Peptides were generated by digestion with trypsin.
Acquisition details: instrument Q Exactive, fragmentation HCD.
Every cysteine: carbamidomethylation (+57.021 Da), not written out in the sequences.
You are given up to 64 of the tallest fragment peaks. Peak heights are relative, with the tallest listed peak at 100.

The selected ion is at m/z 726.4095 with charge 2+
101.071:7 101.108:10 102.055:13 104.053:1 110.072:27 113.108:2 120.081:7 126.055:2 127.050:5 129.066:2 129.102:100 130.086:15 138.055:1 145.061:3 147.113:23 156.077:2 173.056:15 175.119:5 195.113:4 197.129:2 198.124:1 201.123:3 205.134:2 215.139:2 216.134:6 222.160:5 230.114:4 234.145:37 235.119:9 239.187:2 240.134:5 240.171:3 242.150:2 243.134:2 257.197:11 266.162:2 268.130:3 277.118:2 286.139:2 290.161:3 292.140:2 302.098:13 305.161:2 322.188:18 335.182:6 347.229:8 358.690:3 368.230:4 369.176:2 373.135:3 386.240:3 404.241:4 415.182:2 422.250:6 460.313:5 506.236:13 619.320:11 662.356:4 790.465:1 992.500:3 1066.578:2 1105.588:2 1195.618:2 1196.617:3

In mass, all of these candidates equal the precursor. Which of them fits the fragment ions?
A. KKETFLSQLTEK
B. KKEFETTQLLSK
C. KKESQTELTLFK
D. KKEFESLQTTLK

Option B: KKEFETTQLLSK.

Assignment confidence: high, 99%
Ion assignments:
101.071: imm(Q)
101.108: a1
102.055: imm(E)
120.081: imm(F)
129.102: y1-H2O
130.086: y1-NH3
147.113: y1
216.134: y2-H2O
234.145: y2
239.187: b2-H2O
240.171: b2-NH3
257.197: b2
347.229: y3
368.230: b3-H2O
386.240: b3
460.313: y4
662.356: b5
790.465: y7
992.500: b8
1066.578: y9
1105.588: b9
1195.618: y10